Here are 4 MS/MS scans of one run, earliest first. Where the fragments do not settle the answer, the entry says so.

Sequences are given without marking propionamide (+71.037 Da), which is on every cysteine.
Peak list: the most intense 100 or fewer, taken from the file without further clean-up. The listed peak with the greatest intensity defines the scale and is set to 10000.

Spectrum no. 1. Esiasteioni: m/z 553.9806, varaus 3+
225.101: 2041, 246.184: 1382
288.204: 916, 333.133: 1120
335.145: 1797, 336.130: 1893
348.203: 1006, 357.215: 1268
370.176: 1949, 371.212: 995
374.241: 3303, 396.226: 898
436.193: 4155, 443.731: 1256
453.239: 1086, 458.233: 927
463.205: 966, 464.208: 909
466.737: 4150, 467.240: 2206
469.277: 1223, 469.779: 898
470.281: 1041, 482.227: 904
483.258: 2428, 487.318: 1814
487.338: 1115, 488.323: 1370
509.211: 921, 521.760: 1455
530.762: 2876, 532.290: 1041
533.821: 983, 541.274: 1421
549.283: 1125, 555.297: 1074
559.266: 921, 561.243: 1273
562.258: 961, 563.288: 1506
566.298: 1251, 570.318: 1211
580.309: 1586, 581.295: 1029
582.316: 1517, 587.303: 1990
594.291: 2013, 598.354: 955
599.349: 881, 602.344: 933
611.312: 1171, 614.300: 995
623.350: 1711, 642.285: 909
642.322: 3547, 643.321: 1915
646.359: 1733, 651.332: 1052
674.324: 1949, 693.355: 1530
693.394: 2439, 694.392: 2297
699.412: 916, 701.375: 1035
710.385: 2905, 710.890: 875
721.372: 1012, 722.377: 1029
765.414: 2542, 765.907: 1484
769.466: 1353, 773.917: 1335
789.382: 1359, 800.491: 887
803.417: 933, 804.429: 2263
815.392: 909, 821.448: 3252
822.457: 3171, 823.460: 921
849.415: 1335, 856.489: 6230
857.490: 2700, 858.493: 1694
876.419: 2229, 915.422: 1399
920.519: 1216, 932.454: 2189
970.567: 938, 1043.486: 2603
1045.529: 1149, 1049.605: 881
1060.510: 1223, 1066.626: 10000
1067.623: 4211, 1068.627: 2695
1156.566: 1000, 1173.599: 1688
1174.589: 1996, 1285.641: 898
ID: LQQSHPLSAT(-18.01)QIQVK
Match confidence: 65%
Alternatives: LQQSHPLS(-18.01)ATQIQVK (prob. 20%)
Protein: Spectrin alpha chain, non-erythrocytic 1 (SPTAN1, Q13813)
Taxon: Homo sapiens
Fragment assignments for the first candidate: 246.184 (y2); 374.241 (y3); 487.318 (y4); 769.466 (y7); 856.489 (y8); 1066.626 (y10); 533.821 (y10 2+); 602.344 (y11 2+); 773.917 (y14 2+); 594.291 (b5); 804.429 (b7); 1045.529 (b10); 1173.599 (b11); 587.303 (b11 2+); 357.215 (y3-NH3); 598.354 (y5-NH3); 1049.605 (y10-NH3); 701.375 (y13-NH3 2+); 765.414 (y14-NH3 2+); 674.324 (b6-NH3); 1156.566 (b11-NH3); 348.203 (internal HPL); 396.226 (internal AT(-18.01)QI); 469.277 (internal QIQV); 580.309 (internal PLSAT(-18.01)Q); 857.490 (y8 iso1); 858.493 (y8 iso2); 1067.623 (y10 iso1); 1068.627 (y10 iso2)

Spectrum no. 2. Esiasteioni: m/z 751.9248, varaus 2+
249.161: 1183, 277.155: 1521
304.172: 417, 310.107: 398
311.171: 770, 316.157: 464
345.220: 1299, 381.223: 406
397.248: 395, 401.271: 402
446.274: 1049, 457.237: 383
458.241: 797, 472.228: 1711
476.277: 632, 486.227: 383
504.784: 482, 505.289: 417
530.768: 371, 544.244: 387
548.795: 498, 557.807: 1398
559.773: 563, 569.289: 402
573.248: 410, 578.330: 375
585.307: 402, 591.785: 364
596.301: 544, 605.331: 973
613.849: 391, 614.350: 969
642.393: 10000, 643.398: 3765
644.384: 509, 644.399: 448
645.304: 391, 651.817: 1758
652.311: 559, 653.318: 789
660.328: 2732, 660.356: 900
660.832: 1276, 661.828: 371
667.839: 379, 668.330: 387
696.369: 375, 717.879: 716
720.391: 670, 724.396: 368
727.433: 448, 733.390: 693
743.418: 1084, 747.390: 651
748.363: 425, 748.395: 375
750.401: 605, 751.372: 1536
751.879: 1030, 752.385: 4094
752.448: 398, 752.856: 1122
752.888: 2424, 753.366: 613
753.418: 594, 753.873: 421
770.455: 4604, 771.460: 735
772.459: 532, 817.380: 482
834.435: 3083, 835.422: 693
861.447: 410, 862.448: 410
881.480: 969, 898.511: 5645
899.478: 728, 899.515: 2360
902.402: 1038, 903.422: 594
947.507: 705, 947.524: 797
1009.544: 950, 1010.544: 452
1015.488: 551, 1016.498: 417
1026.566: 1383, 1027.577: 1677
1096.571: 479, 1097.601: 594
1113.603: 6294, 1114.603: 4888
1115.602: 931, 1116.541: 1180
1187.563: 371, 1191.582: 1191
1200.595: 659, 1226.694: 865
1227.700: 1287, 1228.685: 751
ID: LYISQQQPVTVAR
Match confidence: 99%
Molecular formula: C67H111N19O20
Protein: FK506-binding protein 15 (FKBP15, Q5T1M5)
Taxon: Homo sapiens
Order taken from the database: L1-Y2, P8-V9, T10-R13
Fragment assignments: 446.274 (y4); 642.393 (y6); 770.455 (y7); 898.511 (y8); 1026.566 (y9); 1113.603 (y10); 1226.694 (y11); 613.849 (y11 2+); 277.155 (b2); 605.331 (b5); 733.390 (b6); 861.447 (b7); 881.480 (y8-NH3); 1009.544 (y9-NH3); 504.784 (y9-H2O 2+); 1096.571 (y10-NH3); 548.795 (y10-NH3 2+); 249.161 (a2); 743.418 (parent-NH3 2+); 397.248 (internal PVTV); 505.289 (y9-H2O 2+ iso1); 643.398 (y6 iso1); 644.399 (y6 iso2); 771.460 (y7 iso1); 772.459 (y7 iso2); 862.448 (b7 iso1); 899.515 (y8 iso1); 1010.544 (y9-NH3 iso1); 1027.577 (y9 iso1); 1114.603 (y10 iso1); 1115.602 (y10 iso2); 1227.700 (y11 iso1)

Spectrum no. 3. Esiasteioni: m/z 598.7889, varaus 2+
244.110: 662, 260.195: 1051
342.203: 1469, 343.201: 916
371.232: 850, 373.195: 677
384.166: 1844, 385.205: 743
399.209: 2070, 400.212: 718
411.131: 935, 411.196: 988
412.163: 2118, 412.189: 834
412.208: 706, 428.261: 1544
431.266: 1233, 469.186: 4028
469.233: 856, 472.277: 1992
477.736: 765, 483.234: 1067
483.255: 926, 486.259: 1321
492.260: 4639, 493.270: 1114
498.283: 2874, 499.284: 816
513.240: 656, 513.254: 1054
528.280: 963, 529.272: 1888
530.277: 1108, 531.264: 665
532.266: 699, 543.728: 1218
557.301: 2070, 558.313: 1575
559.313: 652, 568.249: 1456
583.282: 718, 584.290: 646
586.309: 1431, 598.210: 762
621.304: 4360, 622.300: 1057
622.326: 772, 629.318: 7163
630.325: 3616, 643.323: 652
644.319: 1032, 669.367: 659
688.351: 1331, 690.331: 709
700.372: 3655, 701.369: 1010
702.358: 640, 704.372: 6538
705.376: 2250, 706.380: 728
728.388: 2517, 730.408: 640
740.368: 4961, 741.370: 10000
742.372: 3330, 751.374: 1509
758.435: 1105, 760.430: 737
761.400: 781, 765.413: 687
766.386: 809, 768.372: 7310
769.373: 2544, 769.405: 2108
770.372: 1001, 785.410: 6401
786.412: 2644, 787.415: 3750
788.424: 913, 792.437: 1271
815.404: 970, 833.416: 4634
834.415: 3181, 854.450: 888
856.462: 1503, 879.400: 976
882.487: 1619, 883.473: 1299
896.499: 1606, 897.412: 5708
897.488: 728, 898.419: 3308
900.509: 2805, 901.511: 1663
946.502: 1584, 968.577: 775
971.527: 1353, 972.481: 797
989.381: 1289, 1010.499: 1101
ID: GEIEFEGLM(+15.99)R
Match confidence: 99%
Molecular formula: C51H81N13O18S
Protein: Gamma-adducin (ADD3, Q9UEY8)
Taxon: Homo sapiens
Order taken from the database: G1-E2, G7-R10
Fragment assignments: 492.260 (y4); 621.304 (y5); 768.372 (y6); 897.412 (y7); 1010.499 (y8); 428.261 (y4-CH4SO); 557.301 (y5-CH4SO); 704.372 (y6-CH4SO); 833.416 (y7-CH4SO); 879.400 (y7-H2O); 946.502 (y8-CH4SO); 705.376 (y6-CH4SO iso1); 706.380 (y6-CH4SO iso2); 769.373 (y6 iso1); 770.372 (y6 iso2); 834.415 (y7-CH4SO iso1); 898.419 (y7 iso1)

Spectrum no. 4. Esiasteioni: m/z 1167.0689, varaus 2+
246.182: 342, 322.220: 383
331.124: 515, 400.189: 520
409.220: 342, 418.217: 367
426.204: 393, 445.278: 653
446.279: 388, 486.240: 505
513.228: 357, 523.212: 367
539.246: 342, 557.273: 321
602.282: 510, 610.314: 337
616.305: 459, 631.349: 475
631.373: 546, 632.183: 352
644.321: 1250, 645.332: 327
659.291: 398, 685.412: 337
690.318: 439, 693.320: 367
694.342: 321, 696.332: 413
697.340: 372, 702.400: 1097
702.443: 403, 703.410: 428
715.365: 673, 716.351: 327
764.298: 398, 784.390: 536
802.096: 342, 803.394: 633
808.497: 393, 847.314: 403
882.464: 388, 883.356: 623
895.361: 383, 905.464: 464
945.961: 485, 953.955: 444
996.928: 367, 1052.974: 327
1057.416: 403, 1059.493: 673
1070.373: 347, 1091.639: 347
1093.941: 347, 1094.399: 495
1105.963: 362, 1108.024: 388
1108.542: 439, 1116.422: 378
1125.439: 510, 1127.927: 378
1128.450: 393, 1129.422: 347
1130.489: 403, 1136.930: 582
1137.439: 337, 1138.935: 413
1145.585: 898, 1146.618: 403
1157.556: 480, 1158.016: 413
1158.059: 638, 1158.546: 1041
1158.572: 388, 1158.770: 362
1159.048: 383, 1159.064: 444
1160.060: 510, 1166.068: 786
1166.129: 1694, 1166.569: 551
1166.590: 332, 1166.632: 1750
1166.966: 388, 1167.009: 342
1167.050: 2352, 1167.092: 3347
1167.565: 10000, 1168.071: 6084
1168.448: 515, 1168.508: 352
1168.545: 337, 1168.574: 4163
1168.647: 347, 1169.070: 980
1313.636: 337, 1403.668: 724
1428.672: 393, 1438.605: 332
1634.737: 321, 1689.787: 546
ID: LSQN(+0.98)SLASQEEGSLGEAWAQVK
Match confidence: 80%
Alternatives: LSQ(+0.98)NSLASQEEGSLGEAWAQVK (prob. 5%)
Protein: Growth arrest-specific protein 7 (GAS7, O60861)
Taxon: Homo sapiens
Fragment assignments for the first candidate: 246.182 (y2); 445.278 (y4); 631.349 (y5); 702.400 (y6); 1145.585 (y11); 1403.668 (y13); 1689.787 (y16); 644.321 (b6); 715.365 (b7); 1059.493 (b10); 426.204 (b4-H2O); 513.228 (b5-H2O); 784.390 (b8-H2O); 1428.672 (b14-NH3); 1158.546 (parent-NH3 2+); 331.124 (internal SQN(+0.98)); 446.279 (y4 iso1); 703.410 (y6 iso1); 1159.048 (parent-NH3 2+ iso1)

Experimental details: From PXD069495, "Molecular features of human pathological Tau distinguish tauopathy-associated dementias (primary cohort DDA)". Source species: Homo sapiens. Enzyme used for proteolysis: trypsin. The mass spectrometer used for acquisition was timsTOF Pro.